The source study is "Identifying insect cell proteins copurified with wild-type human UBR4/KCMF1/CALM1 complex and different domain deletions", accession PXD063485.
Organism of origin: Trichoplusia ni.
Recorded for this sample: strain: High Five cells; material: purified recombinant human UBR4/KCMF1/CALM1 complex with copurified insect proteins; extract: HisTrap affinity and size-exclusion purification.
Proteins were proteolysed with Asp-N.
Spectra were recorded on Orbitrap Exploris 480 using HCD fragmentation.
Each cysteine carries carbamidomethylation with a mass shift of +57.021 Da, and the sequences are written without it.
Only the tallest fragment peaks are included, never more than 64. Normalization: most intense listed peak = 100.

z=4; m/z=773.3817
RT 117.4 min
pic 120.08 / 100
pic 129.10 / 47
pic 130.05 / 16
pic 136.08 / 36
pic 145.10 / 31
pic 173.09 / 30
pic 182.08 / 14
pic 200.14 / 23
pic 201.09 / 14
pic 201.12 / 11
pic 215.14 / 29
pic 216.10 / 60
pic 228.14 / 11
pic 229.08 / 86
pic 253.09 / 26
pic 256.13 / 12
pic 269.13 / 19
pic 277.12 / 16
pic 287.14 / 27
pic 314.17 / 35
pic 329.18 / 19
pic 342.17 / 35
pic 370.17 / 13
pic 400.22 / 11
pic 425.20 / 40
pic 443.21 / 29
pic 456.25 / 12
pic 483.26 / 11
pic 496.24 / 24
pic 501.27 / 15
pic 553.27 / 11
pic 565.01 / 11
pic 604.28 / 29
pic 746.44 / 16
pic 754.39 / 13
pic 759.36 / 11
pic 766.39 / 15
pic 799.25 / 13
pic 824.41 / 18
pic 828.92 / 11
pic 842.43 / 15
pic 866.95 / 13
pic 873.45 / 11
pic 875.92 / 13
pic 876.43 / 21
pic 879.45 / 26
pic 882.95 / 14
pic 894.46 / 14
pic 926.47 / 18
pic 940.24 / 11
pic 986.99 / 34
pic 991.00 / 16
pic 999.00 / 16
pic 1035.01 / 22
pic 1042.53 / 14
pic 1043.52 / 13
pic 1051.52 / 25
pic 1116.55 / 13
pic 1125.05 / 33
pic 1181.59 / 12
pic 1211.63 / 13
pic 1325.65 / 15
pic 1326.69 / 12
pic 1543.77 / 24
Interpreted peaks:
- 182.08: y1 +Y
- 604.28: y5
- 1325.65: y11
- 1543.77: y13 +FA
- 828.92: y14^2 +I
- 879.45: y15^2 +T
- 986.99: y17^2 +SQ
- 1051.52: y18^2 +E
- 1125.05: y19^2 +F
- 1181.59: y20^2 +L
- 229.08: b2 +[Acetyl]-GE
- 342.17: b3 +L
- 443.21: b4 +T
- 842.43: b8
- 1116.55: y19-NH3^2
- 425.20: b4-H2O
- 496.24: b5-H2O
- 824.41: b8-H2O
- 201.09: a2
- 314.17: a3
- 145.10: internal-TA-CO
- 173.09: internal-TA
- 200.14: internal-NL-CO
- 215.14: internal-LT
- 216.10: internal-TN
- 228.14: internal-NL
- 253.09: internal-DH
- 269.13: internal-ATN-H2O
- 277.12: internal-FE
- 287.14: internal-ATN
- 329.18: internal-TNL
- 400.22: internal-ATNL
- 120.08: imm. F
- 136.08: imm. Y
ID: [Acetyl]-GELTATNLFESQTIFADHKDLIHDVAY (0.99)
Chemical formula: C139H208N34O46; Calculated mass: 3089.4982 Da; Matched intensity: 68%; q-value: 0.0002; Protein: Nucleoporin SEH1 (LOC113505304, A0A7E5WSG7); Protein positions: 2-28; Observed mass: 3089.498 Da; Order taken from the database: G1-E2, A5-N7, S11-Q12, F15-A16, D17-I22, H23-A26